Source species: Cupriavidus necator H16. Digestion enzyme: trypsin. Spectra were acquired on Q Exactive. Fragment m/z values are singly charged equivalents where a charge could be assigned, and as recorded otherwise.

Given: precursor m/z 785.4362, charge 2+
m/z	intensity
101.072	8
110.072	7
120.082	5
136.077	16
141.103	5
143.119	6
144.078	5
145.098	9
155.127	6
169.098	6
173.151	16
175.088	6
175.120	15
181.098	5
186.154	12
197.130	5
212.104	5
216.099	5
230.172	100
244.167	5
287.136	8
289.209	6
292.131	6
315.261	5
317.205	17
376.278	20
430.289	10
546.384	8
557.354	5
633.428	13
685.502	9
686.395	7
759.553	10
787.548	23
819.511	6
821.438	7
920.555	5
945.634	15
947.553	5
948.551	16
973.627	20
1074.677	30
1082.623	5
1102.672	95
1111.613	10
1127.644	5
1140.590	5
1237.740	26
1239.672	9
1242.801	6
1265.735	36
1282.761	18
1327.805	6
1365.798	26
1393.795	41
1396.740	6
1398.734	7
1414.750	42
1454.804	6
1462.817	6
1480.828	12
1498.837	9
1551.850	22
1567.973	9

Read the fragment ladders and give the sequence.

The neutral mass is 1568.858 Da for the 2+ precursor at m/z 785.4362.

b fragments, read from the N-terminus, starting with one proton (1.007):
b1 317.205: +316.198 = S with the terminal +229.16
b2 430.289: +113.084 = L/I
b3 787.548: +357.259 = K(+229.16)
b4 973.627: +186.079 = W
b5 1102.672: +129.045 = E
b6 1265.735: +163.063 = Y
b7 1393.795: +128.060 = Q
b8 1480.828: +87.033 = S
Gap from the last b ion to MH+ - H2O: 71.03 = A

Record: peptide [TMT6plex]-SLK[TMT6plex]WEYQSA, matched; mass 1568.860 Da, calculated. Note that the steps do not separate L from I.

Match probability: 99%
Ions assigned:
ion	m/z
y7+	1140.590
b1+	317.205
b2+	430.289
b3+	787.548
b4+	973.627
b5+	1102.672
b6+	1265.735
b7+	1393.795
b8+	1480.828
y3-H2O+	287.136
b8-H2O+	1462.817
a1+	289.209
a3+	759.553
a4+	945.634
a5+	1074.677
a6+	1237.740
a7+	1365.798
immonium Q	101.072
immonium Y	136.077
tag ion	230.172